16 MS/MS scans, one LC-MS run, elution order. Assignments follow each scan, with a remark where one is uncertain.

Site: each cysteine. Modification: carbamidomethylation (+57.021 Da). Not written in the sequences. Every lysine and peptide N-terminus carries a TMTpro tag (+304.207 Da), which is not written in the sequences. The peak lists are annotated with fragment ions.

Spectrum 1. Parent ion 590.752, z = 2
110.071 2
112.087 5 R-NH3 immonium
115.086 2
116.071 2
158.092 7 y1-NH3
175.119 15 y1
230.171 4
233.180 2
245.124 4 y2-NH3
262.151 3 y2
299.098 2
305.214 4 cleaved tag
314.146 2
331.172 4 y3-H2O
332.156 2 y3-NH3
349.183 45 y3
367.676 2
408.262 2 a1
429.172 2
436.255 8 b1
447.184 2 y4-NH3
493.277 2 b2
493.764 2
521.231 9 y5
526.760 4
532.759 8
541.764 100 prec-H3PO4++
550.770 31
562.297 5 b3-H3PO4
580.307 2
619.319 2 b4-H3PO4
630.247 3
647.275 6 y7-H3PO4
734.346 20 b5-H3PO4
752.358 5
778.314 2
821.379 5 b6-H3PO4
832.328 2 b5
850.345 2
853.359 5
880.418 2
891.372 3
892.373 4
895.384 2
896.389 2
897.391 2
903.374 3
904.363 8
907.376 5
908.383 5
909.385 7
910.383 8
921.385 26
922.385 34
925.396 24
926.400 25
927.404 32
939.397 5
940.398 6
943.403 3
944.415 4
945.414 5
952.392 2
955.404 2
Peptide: MGS(ph)GDSSR, probability 99%
Explained intensity: 46%
Taxon: Homo sapiens

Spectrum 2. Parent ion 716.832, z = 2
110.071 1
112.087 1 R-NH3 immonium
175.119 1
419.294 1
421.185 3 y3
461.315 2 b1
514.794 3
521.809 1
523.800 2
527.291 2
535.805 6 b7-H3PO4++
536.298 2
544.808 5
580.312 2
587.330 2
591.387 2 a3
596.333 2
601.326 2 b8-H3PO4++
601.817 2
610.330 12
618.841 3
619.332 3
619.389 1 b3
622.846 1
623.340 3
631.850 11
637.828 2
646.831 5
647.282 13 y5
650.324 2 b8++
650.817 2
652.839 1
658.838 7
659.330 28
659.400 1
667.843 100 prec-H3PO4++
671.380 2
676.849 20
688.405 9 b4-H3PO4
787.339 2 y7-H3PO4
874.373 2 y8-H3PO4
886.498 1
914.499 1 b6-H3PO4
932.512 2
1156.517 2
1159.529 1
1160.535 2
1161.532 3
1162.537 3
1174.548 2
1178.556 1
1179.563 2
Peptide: RSAS(ph)PERMD, probability 99%
Explained intensity: 50%
Taxon: Homo sapiens

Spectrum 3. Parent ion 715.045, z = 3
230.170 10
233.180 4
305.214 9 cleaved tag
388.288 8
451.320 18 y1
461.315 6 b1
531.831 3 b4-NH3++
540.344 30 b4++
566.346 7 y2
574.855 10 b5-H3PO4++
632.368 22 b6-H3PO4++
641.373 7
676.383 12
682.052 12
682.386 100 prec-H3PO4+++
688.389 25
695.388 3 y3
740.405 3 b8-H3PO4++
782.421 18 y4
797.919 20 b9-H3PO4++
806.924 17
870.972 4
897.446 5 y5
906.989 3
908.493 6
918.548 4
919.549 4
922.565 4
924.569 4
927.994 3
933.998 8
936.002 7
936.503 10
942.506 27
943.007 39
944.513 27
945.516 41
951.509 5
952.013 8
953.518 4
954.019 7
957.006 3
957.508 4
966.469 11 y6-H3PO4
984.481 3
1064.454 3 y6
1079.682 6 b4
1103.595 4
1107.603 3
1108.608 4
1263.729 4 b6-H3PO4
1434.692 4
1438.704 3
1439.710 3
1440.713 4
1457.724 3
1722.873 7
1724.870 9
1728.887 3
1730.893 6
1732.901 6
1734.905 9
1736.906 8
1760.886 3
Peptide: RKADS(ph)DSEDK, probability 99%
Explained intensity: 41%
Taxon: Homo sapiens

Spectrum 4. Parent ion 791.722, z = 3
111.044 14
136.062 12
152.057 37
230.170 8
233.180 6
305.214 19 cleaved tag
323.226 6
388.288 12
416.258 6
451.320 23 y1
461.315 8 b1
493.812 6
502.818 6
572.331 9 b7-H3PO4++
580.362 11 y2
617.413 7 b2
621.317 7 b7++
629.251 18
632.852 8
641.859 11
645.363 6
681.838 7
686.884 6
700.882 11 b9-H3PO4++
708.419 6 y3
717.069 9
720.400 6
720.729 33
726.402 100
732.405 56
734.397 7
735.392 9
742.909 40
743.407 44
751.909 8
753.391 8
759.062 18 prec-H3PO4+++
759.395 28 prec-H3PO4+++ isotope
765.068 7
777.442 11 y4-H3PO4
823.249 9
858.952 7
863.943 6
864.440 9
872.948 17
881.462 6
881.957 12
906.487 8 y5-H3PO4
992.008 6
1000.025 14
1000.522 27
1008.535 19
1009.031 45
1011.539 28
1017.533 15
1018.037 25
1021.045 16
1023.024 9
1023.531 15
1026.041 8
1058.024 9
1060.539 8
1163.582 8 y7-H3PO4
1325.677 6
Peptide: RRSQS(ph)IEQES(ph)QEK, probability 60% or RRS(ph)QSIEQES(ph)QEK, probability 30%
Taxon: Homo sapiens

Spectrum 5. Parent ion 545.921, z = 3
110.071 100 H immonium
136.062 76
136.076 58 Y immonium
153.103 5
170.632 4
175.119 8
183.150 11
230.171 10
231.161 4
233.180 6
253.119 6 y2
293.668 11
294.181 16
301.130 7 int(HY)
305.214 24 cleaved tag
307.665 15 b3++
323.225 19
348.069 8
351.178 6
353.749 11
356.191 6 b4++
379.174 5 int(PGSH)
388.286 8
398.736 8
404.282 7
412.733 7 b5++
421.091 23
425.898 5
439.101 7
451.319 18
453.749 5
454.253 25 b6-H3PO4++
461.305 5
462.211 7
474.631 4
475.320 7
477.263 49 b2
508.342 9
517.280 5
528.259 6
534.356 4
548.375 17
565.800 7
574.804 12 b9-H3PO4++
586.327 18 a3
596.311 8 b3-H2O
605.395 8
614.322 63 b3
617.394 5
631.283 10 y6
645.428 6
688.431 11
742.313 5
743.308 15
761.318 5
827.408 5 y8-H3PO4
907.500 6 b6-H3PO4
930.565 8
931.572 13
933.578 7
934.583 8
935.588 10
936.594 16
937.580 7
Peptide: GDHPLT(ph)PGSHYA, probability 99%
Explained intensity: 47%
Taxon: Homo sapiens

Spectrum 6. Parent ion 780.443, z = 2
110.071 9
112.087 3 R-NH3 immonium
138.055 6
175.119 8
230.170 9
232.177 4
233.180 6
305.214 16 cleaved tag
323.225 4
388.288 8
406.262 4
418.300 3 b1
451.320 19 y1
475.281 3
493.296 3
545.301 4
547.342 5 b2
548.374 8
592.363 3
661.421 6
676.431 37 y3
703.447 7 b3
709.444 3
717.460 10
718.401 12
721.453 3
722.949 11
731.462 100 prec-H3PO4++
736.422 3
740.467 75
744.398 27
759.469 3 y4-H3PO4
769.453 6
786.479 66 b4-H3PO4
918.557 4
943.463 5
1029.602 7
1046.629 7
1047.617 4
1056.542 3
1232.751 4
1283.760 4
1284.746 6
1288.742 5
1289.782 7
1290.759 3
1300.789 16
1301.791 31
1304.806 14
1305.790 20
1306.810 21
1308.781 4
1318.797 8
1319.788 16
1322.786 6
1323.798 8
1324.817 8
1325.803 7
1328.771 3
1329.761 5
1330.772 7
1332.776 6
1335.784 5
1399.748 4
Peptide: LERT(ph)PQK, probability 90%
Explained intensity: 35%
Taxon: Homo sapiens

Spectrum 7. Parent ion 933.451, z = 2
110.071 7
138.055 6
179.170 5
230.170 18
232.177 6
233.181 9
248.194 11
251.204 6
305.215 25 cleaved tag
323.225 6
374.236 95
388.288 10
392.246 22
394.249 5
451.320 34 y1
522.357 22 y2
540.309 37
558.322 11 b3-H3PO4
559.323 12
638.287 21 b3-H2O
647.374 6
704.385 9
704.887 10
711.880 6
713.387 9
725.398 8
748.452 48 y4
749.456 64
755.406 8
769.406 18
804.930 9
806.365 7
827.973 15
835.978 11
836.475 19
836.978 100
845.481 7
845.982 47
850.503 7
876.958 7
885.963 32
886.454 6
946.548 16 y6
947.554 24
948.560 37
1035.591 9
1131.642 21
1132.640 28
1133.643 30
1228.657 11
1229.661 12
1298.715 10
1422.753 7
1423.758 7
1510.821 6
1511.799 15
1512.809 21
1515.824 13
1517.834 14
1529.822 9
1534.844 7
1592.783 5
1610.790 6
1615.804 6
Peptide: S(ph)PSPS(ph)PTPEAK, probability 60% or SPS(ph)PS(ph)PTPEAK, probability 15% or S(ph)PS(ph)PSPTPEAK, probability 15%
Taxon: Homo sapiens

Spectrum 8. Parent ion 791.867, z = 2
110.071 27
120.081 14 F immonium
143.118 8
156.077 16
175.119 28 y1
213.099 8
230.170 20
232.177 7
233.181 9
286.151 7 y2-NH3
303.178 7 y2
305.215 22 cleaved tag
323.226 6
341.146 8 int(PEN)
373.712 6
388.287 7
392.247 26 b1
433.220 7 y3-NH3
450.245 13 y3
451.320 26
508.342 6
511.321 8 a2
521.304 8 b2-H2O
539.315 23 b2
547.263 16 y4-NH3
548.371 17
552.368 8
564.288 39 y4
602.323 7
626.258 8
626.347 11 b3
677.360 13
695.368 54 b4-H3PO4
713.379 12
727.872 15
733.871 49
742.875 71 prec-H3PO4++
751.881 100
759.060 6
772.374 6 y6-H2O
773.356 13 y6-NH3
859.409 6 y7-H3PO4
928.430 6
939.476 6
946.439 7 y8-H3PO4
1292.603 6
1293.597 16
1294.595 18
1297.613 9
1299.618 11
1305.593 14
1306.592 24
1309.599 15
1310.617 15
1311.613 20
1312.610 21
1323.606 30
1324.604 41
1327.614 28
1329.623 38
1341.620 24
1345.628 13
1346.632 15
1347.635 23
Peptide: SFSS(ph)PENFQR, probability 99%
Explained intensity: 34%
Taxon: Homo sapiens

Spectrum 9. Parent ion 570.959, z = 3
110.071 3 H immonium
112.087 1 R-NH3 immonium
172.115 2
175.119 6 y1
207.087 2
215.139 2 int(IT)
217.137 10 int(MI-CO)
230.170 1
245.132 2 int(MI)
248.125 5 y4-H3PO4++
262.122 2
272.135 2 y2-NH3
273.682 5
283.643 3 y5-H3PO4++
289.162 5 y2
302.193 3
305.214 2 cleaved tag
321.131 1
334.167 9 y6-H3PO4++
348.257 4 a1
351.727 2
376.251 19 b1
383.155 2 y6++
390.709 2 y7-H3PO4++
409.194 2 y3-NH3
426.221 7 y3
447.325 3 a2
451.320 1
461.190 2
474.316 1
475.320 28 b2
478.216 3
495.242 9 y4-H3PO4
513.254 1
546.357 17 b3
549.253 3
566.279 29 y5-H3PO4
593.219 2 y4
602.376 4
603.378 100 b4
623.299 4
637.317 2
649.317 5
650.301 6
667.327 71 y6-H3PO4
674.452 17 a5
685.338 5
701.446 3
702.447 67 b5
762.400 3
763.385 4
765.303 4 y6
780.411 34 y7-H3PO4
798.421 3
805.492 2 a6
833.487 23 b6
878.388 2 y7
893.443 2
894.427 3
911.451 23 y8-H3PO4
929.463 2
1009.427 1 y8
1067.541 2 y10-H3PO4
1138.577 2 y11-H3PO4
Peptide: AVAGVMITAS(ph)HNR, probability 99%
Explained intensity: 87%
Taxon: Homo sapiens

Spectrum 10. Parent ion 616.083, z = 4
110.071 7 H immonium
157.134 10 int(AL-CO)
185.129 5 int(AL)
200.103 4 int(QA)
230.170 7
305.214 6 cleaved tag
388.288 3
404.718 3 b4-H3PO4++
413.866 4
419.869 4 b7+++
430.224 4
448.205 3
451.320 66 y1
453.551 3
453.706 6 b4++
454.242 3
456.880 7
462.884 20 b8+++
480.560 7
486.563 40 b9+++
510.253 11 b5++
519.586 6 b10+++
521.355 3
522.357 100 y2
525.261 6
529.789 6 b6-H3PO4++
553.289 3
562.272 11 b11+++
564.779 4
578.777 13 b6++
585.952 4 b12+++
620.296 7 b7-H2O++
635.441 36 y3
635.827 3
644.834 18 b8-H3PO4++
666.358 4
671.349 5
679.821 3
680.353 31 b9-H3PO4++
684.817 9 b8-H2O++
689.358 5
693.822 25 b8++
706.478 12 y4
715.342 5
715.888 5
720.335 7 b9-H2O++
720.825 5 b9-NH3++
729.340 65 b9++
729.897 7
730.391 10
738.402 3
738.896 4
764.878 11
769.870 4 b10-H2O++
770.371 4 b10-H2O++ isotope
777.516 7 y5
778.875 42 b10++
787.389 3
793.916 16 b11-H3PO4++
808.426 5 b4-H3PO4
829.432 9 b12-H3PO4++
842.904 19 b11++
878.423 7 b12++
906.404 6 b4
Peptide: YRS(ph)DIHTEAVQAALAK, probability 99%
Explained intensity: 84%
Taxon: Homo sapiens

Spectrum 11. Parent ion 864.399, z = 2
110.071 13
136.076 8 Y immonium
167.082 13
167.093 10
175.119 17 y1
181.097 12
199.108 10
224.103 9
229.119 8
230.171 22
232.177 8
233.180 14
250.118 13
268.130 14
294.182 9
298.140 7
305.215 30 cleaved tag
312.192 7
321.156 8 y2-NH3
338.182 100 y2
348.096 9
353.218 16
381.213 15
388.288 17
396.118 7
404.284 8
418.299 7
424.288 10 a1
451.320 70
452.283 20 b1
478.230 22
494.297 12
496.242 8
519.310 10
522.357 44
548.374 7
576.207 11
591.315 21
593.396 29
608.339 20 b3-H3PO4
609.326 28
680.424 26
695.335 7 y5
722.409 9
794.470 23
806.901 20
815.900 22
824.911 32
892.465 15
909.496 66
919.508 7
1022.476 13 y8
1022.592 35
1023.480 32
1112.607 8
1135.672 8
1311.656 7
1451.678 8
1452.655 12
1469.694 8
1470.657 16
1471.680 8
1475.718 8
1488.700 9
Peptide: FSS(ph)PTEELDYR, probability 90% or FS(ph)SPTEELDYR, probability 10%
Explained intensity: 21%
Taxon: Homo sapiens

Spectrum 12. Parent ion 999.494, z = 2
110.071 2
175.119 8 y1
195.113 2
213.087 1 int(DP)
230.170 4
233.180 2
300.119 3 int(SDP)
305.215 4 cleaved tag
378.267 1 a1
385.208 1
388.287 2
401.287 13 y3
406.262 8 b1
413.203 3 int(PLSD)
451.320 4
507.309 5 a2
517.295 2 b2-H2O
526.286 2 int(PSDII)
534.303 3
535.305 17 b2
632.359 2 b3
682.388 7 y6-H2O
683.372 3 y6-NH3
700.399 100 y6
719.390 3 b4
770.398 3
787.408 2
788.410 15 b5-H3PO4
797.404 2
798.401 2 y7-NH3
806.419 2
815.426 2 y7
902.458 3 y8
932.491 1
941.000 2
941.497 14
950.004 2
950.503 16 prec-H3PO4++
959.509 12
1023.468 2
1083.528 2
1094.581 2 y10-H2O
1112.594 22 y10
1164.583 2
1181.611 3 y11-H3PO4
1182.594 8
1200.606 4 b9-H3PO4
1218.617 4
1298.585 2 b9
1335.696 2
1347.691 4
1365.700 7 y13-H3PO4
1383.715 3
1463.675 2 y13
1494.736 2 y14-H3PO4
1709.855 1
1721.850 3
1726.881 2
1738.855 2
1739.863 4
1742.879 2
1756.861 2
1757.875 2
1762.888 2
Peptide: TEPSS(ph)PLSDPSDIIR, probability 99%
Explained intensity: 71%
Taxon: Homo sapiens

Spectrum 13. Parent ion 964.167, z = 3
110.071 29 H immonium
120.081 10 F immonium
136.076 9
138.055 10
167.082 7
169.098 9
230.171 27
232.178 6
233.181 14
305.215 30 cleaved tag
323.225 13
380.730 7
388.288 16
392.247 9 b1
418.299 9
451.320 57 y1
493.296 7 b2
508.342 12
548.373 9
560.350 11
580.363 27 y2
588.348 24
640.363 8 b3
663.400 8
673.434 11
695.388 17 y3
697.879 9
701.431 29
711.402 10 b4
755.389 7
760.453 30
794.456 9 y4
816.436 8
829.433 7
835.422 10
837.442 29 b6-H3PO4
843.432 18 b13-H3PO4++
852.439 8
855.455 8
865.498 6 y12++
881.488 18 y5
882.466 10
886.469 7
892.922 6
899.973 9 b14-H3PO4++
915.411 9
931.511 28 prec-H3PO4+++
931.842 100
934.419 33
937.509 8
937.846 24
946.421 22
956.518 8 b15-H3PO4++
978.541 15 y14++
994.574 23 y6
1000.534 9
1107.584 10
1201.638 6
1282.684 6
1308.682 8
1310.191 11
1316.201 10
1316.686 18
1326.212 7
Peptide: STFAGS(ph)PERESIHILSVDEK, probability 95%
Explained intensity: 37%
Taxon: Homo sapiens

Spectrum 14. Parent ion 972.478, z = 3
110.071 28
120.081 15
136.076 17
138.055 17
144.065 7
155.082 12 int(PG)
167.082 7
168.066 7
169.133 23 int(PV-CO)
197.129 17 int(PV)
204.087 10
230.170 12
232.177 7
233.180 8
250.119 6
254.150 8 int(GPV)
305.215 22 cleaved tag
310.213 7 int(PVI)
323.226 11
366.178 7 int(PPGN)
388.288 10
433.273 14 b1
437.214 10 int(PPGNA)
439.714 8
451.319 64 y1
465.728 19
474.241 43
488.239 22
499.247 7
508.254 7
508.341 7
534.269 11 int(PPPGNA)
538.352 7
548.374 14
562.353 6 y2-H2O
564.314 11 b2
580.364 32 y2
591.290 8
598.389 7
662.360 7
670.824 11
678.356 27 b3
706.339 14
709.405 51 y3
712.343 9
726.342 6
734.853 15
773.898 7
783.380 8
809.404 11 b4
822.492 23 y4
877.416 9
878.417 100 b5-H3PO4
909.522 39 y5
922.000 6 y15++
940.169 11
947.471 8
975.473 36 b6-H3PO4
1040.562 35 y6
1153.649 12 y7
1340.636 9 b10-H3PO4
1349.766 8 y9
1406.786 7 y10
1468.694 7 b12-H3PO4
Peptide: QMNMS(ph)PPPGNAGPVIMSIEEK, probability 90%
Explained intensity: 60%

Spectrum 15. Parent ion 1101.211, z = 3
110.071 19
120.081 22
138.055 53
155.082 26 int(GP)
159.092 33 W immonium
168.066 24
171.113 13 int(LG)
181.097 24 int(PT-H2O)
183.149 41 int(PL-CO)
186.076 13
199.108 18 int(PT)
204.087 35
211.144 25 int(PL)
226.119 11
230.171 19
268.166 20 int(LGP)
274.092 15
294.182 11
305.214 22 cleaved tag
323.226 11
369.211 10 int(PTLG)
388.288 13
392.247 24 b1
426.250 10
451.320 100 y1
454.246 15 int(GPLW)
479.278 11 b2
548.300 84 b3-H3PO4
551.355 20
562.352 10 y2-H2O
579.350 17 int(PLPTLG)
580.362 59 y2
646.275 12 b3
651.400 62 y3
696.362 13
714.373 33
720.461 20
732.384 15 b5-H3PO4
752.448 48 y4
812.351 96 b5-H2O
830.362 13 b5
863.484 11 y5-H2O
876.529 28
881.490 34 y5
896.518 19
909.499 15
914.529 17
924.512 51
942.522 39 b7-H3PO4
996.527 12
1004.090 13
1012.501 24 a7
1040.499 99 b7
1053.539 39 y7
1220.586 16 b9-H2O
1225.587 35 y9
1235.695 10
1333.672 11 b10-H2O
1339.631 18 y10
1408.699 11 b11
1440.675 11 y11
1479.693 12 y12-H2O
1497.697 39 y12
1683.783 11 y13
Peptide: SSS(ph)PSPLPTLGPLWGTNGDGDETAEK, probability 95%
Explained intensity: 70%
Taxon: Homo sapiens

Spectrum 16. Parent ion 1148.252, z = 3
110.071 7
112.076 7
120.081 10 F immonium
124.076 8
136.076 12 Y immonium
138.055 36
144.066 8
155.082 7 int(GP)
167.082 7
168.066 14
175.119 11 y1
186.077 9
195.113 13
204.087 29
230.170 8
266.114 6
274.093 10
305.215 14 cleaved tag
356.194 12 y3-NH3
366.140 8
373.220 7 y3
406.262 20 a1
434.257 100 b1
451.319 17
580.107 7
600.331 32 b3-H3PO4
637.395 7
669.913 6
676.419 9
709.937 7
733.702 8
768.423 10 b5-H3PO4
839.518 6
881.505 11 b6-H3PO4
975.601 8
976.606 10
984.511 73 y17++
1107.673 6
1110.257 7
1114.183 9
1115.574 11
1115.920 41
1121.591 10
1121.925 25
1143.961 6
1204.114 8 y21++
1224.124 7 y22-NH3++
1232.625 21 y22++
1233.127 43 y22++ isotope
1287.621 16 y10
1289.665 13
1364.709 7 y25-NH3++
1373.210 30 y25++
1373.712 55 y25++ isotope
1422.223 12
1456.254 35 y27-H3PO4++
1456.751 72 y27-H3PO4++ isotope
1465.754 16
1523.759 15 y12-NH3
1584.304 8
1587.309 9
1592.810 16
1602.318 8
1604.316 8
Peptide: EPS(ph)PALGPNLDGSGLLPRPIFYCSFPTR, probability 90%
Explained intensity: 58%
Taxon: Homo sapiens

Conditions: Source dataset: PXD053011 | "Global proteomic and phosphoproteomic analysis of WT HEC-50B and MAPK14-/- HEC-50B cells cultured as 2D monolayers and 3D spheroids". The sample was obtained from Homo sapiens. The study asks how 3D spheroid culture, which mimics malignant peritoneal effusion, changes the proteome and phosphoproteome of high grade endometrial carcinoma cells, and whether the kinase MAPK14 (p38a) is needed for these changes. Wild type and MAPK14 knockout HEC-50B cells were grown as 2D monolayers or 3D spheroids for 12 days in biological triplicate, then TMTpro 16plex labelled and pooled. These runs are the phosphopeptide-enriched fractions of the pooled plex. CSK lysis, reduction/alkylation, LysC/trypsin digestion, TMTpro 16plex labelling, pooling, high pH reversed-phase fractionation, Fe-NTA phosphopeptide enrichment; nanoLC on Aurora C18, 100 min gradient, Orbitrap Exploris 480 turboTMTpro, HCD. The sample: strain: HEC-50B; material: cells; time: 12 days culture; extract: phosphopeptides (Fe-NTA enrichment); mixed conditions: wild type and MAPK14 knockout, 2D monolayer and 3D spheroid; fraction: 4. Digestion protease: trypsin. Acquisition details: instrument Orbitrap Exploris 480, fragmentation HCD.